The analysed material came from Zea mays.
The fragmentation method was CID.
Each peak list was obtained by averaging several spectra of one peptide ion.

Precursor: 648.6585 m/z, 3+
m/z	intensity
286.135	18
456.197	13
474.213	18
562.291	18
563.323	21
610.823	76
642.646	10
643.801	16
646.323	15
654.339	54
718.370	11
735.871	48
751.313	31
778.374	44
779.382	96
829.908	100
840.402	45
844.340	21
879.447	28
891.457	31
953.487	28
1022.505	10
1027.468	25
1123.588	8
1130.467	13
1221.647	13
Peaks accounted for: y5 = 646.323, y7 +GH = 840.402, y8 +L = 953.487, y10 +GL = 1123.588, y10^2 = 562.291, y11^2 +P = 610.823, y12^2 +S = 654.339, y13^2 +Y = 735.871, y14^2 +S = 779.382, y15^2 +T = 829.908, y16^2 +V = 879.447, b3 +GEV = 286.135, b5 +TS = 474.213, precursor-H2O^3 = 642.646
Call: GEVTSYSPGLLGHDAVWR (99%)
Modified residues: none
Elemental formula: C87H130N24O27
Monoisotopic mass: 1942.9537 Da
Intensity explained: 69%
Stretches of unproven order: G1-E2, G9-L10, G12-H13, D14-R18